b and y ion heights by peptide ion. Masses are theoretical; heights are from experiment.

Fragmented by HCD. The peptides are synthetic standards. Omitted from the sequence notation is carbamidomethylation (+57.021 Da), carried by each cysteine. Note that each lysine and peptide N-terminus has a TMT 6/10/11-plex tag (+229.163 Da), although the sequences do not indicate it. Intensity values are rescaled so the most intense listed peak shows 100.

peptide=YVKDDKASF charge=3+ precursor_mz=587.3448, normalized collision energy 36
1. 166.086 / 5 [y1+]
2. 253.118 / 3 [y2+]
3. 393.234 / 33 [b1+]
4. 425.284 / 7 [b3++]
5. 482.797 / 61 [b4++]
6. 492.302 / 18 [b2+]
7. 540.310 / 100 [b5++]
8. 634.866 / 18 [y7++]
9. 681.413 / 72 [y4+]
10. 684.400 / 41 [y8++]
11. 718.939 / 6 [b6++]
12. 796.440 / 40 [y5+]
13. 911.467 / 14 [y6+]
14. 964.587 / 4 [b4+]
15. 1079.614 / 8 [b5+]

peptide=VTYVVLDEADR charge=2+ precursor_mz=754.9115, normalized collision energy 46
1. 175.119 / 100 [y1+]
2. 290.146 / 5 [y2+]
3. 329.239 / 38 [b1+]
4. 361.183 / 18 [y3+]
5. 430.286 / 39 [b2+]
6. 490.226 / 37 [y4+]
7. 593.350 / 45 [b3+]
8. 605.253 / 5 [y5+]
9. 692.418 / 35 [b4+]
10. 718.337 / 2 [y6+]
11. 791.486 / 11 [b5+]
12. 817.405 / 4 [y7+]
13. 916.473 / 2 [y8+]
14. 1019.597 / 3 [b7+]
15. 1079.537 / 2 [y9+]
16. 1180.584 / 2 [y10+]

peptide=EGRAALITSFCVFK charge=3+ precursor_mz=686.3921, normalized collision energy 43
1. 286.671 / 20 [b3++]
2. 322.190 / 5 [b4++]
3. 357.708 / 21 [b5++]
4. 359.213 / 12 [b1+]
5. 376.276 / 84 [y1+]
6. 414.250 / 27 [b6++]
7. 416.234 / 4 [b2+]
8. 470.793 / 14 [b7++]
9. 521.316 / 16 [b8++]
10. 523.344 / 100 [y2+]
11. 564.832 / 21 [b9++]
12. 572.335 / 4 [b3+]
13. 622.413 / 29 [y3+]
14. 638.367 / 7 [b10++]
15. 643.372 / 4 [b4+]
16. 672.383 / 2 [y9++]
17. 714.410 / 5 [b5+]
18. 718.382 / 6 [b11++]
19. 782.443 / 22 [y4+]
20. 827.494 / 10 [b6+]
21. 849.982 / 2 [y13++]
22. 929.512 / 5 [y5+]
23. 940.578 / 3 [b7+]
24. 1016.544 / 4 [y6+]
25. 1041.625 / 1 [b8+]
26. 1117.591 / 3 [y7+]
27. 1128.657 / 4 [b9+]
28. 1275.726 / 2 [b10+]

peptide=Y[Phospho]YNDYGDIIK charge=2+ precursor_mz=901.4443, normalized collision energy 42
1. 376.276 / 100 [y1+]
2. 473.200 / 69 [b1+]
3. 489.360 / 41 [y2+]
4. 602.444 / 34 [y3+]
5. 636.263 / 12 [b2+]
6. 717.471 / 5 [y4+]
7. 750.306 / 17 [b3+]
8. 774.492 / 10 [y5+]
9. 865.333 / 50 [b4+]
10. 937.556 / 11 [y6+]
11. 1028.396 / 6 [b5+]
12. 1052.583 / 3 [y7+]
13. 1085.418 / 6 [b6+]
14. 1166.625 / 3 [y8+]
15. 1200.445 / 33 [b7+]
16. 1313.529 / 4 [b8+]
17. 1329.689 / 3 [y9+]
18. 1426.613 / 2 [b9+]

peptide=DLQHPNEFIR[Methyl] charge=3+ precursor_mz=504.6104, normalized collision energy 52
1. 189.135 / 23 [y1+]
2. 302.219 / 5 [y2+]
3. 345.197 / 100 [b1+]
4. 449.287 / 5 [y3+]
5. 458.281 / 30 [b2+]
6. 578.330 / 2 [y4+]
7. 586.340 / 14 [b3+]
8. 692.373 / 4 [y5+]
9. 789.425 / 3 [y6+]

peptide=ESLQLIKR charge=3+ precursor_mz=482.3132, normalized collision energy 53
1. 175.119 / 62 [y1+]
2. 359.213 / 68 [b1+]
3. 446.245 / 100 [b2+]
4. 559.329 / 39 [b3+]
5. 687.387 / 30 [b4+]
6. 800.472 / 3 [b5+]

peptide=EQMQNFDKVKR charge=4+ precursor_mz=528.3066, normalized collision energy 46
1. 175.119 / 54 [y1+]
2. 316.226 / 2 [y3++]
3. 330.239 / 15 [y4+++]
4. 359.213 / 58 [b1+]
5. 368.582 / 2 [y5+++]
6. 417.604 / 1 [y6+++]
7. 455.619 / 1 [y7+++]
8. 487.271 / 100 [b2+]
9. 494.855 / 10 [y4++]
10. 532.377 / 2 [y2+]
11. 552.369 / 3 [y5++]
12. 584.671 / 2 [y10+++]
13. 618.312 / 27 [b3+]
14. 625.903 / 3 [y6++]
15. 682.924 / 5 [y7++]
16. 740.387 / 3 [b8++]
17. 746.370 / 14 [b4+]
18. 746.954 / 2 [y8++]
19. 812.474 / 3 [y9++]
20. 860.413 / 9 [b5+]
21. 1007.482 / 3 [b6+]
22. 1122.509 / 9 [b7+]

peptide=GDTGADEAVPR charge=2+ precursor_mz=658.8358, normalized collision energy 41
1. 175.119 / 32 [y1+]
2. 272.172 / 65 [y2+]
3. 287.192 / 8 [b1+]
4. 371.240 / 9 [y3+]
5. 402.219 / 44 [b2+]
6. 442.277 / 47 [y4+]
7. 503.266 / 10 [b3+]
8. 560.288 / 21 [b4+]
9. 571.320 / 84 [y5+]
10. 631.325 / 27 [b5+]
11. 686.347 / 5 [y6+]
12. 746.352 / 100 [b6+]
13. 757.384 / 4 [y7+]
14. 814.405 / 10 [y8+]
15. 875.394 / 78 [b7+]
16. 915.453 / 45 [y9+]
17. 946.432 / 61 [b8+]
18. 1030.480 / 4 [y10+]
19. 1045.500 / 12 [b9+]

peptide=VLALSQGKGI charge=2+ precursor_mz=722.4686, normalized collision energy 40
1. 329.239 / 100 [b1+]
2. 442.323 / 66 [b2+]
3. 513.360 / 73 [b3+]
4. 546.381 / 12 [y3+]
5. 603.403 / 35 [y4+]
6. 626.444 / 32 [b4+]
7. 628.411 / 10 [b8++]
8. 656.921 / 4 [b9++]
9. 731.461 / 13 [y5+]
10. 818.493 / 35 [y6+]
11. 841.534 / 6 [b6+]
12. 898.556 / 6 [b7+]
13. 931.577 / 17 [y7+]
14. 1002.615 / 22 [y8+]
15. 1115.699 / 19 [y9+]

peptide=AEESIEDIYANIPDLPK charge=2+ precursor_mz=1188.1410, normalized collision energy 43
1. 301.207 / 22 [b1+]
2. 376.276 / 35 [y1+]
3. 430.250 / 29 [b2+]
4. 473.328 / 100 [y2+]
5. 559.292 / 35 [b3+]
6. 586.413 / 29 [y3+]
7. 646.325 / 43 [b4+]
8. 701.440 / 2 [y4+]
9. 759.409 / 17 [b5+]
10. 798.492 / 18 [y5+]
11. 888.451 / 14 [b6+]
12. 1003.478 / 84 [b7+]
13. 1116.562 / 17 [b8+]
14. 1279.625 / 7 [b9+]
15. 1350.663 / 4 [b10+]
16. 1464.706 / 3 [b11+]

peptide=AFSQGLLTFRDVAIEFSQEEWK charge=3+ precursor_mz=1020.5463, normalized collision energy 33
1. 301.207 / 67 [b1+]
2. 376.276 / 100 [y1+]
3. 448.276 / 35 [b2+]
4. 535.308 / 19 [b3+]
5. 562.355 / 89 [y2+]
6. 663.366 / 26 [b4+]
7. 675.890 / 25 [b10++]
8. 691.398 / 51 [y3+]
9. 720.388 / 11 [b5+]
10. 733.404 / 89 [b11++]
11. 782.938 / 20 [b12++]
12. 818.456 / 43 [b13++]
13. 820.440 / 30 [y4+]
14. 833.472 / 26 [b6+]
15. 874.998 / 38 [b14++]
16. 939.520 / 74 [b15++]
17. 946.556 / 26 [b7+]
18. 948.499 / 12 [y5+]
19. 1007.018 / 11 [y14++]
20. 1013.054 / 37 [b16++]
21. 1035.531 / 41 [y6+]
22. 1047.604 / 11 [b8+]
23. 1056.570 / 10 [b17++]
24. 1057.541 / 19 [y15++]
25. 1120.599 / 31 [b18++]
26. 1182.599 / 38 [y7+]
27. 1185.121 / 30 [b19++]
28. 1199.136 / 11 [y18++]
29. 1249.642 / 31 [b20++]
30. 1306.682 / 30 [y20++]
31. 1311.642 / 22 [y8+]
32. 1342.682 / 10 [b21++]
33. 1380.216 / 23 [y21++]
34. 1495.763 / 11 [y10+]

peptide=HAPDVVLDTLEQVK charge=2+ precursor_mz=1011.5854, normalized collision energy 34
1. 367.229 / 78 [b1+]
2. 376.276 / 54 [y1+]
3. 438.266 / 100 [b2+]
4. 475.344 / 17 [y2+]
5. 603.403 / 16 [y3+]
6. 650.346 / 32 [b4+]
7. 710.388 / 5 [b11++]
8. 732.445 / 9 [y4+]
9. 749.414 / 10 [b5+]
10. 848.483 / 10 [b6+]
11. 946.577 / 27 [y6+]
12. 961.567 / 7 [b7+]
13. 1061.604 / 15 [y7+]
14. 1076.594 / 20 [b8+]
15. 1174.688 / 14 [y8+]
16. 1273.756 / 8 [y9+]
17. 1372.825 / 13 [y10+]
18. 1584.905 / 42 [y12+]
19. 1655.942 / 9 [y13+]

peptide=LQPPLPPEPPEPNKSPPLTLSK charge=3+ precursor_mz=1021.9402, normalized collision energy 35
1. 343.254 / 47 [b1+]
2. 376.276 / 13 [y1+]
3. 463.308 / 15 [y2+]
4. 471.313 / 100 [b2+]
5. 492.818 / 7 [y7++]
6. 568.366 / 12 [b3+]
7. 576.392 / 7 [y3+]
8. 665.418 / 3 [b4+]
9. 677.440 / 8 [y4+]
10. 714.963 / 3 [y9++]
11. 771.985 / 1 [y10++]
12. 778.502 / 45 [b5+]
13. 790.524 / 2 [y5+]
14. 820.511 / 35 [y11++]
15. 885.032 / 2 [y12++]
16. 887.576 / 13 [y6+]
17. 933.559 / 6 [y13++]
18. 982.085 / 59 [y14++]
19. 984.629 / 52 [y7+]
20. 997.080 / 2 [b14++]
21. 1040.596 / 4 [b15++]
22. 1046.606 / 3 [y15++]
23. 1071.661 / 14 [y8+]
24. 1095.133 / 7 [y16++]
25. 1101.651 / 15 [b8+]
26. 1143.659 / 41 [y17++]
27. 1248.728 / 2 [y19++]
28. 1297.254 / 17 [y20++]
29. 1424.799 / 2 [b11+]
30. 1428.919 / 2 [y9+]
31. 1640.015 / 12 [y11+]
32. 1866.110 / 3 [y13+]
33. 1963.163 / 7 [y14+]

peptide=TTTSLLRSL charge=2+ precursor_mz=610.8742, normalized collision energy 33
1. 132.102 / 3 [y1+]
2. 219.134 / 22 [y2+]
3. 331.218 / 25 [b1+]
4. 375.235 / 4 [y3+]
5. 432.266 / 8 [b2+]
6. 488.319 / 7 [y4+]
7. 501.811 / 100 [b7++]
8. 533.313 / 10 [b3+]
9. 545.327 / 32 [b8++]
10. 620.345 / 26 [b4+]
11. 688.435 / 8 [y6+]
12. 733.429 / 52 [b5+]
13. 789.483 / 10 [y7+]
14. 846.513 / 22 [b6+]
15. 890.531 / 24 [y8+]